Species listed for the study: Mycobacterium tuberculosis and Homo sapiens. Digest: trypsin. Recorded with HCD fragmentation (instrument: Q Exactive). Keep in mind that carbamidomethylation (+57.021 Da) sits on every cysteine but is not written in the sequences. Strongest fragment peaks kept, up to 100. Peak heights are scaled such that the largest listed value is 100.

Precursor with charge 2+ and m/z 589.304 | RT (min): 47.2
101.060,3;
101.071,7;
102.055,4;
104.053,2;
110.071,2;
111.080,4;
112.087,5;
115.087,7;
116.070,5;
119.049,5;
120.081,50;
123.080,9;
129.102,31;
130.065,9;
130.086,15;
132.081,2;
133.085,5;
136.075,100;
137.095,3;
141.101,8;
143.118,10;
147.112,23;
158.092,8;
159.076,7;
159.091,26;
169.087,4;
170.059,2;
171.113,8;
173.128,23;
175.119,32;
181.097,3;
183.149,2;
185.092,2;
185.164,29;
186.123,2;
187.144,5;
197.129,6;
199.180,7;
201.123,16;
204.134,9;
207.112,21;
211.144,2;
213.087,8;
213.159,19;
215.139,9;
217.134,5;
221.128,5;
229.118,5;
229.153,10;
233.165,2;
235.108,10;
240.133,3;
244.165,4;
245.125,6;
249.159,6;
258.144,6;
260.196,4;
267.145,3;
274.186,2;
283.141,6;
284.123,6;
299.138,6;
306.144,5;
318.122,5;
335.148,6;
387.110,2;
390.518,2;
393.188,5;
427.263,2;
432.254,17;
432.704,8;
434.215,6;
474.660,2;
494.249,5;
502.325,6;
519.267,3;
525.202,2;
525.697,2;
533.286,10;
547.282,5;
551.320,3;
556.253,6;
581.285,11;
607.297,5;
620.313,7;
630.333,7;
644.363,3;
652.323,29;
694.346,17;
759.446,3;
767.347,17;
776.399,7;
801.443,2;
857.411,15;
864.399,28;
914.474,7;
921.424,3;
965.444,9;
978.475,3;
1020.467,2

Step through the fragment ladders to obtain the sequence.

The precursor ion (m/z 589.304, charge 2+) has a neutral mass of 1176.593 Da.

y series read C-terminus first; origin at water plus a proton (19.018):
y1 175.119: +156.101 = R
y2 335.148: +160.029 = C(+57.02)
y3 434.215: +99.067 = V
y4 581.285: +147.070 = F
y5 652.323: +71.038 = A
y6 767.347: +115.024 = D
y7 864.399: +97.052 = P
y8 965.444: +101.045 = T
Taking the last y ion from MH+ leaves 212.16 = a gap (could be L/I + V, in either order)

These steps get as far as <212.16>TPDAFVCR, leaving the gaps open.

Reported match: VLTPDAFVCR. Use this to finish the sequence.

212.16: VL, 212.152 by calculation
Calculated mass 1176.596 Da; observed 1176.593 Da.

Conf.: confident
Identified fragments: 112.087 [R-NH3 immonium], 120.081 [F immonium], 158.092 [y1-NH3], 175.119 [y1], 185.164 [a2], 213.159 [b2], 284.123 [PDA internal], 318.122 [y2-NH3], 335.148 [y2], 432.704 [y7^2], 434.215 [y3], 581.285 [y4], 652.323 [y5], 767.347 [y6], 864.399 [y7], 965.444 [y8]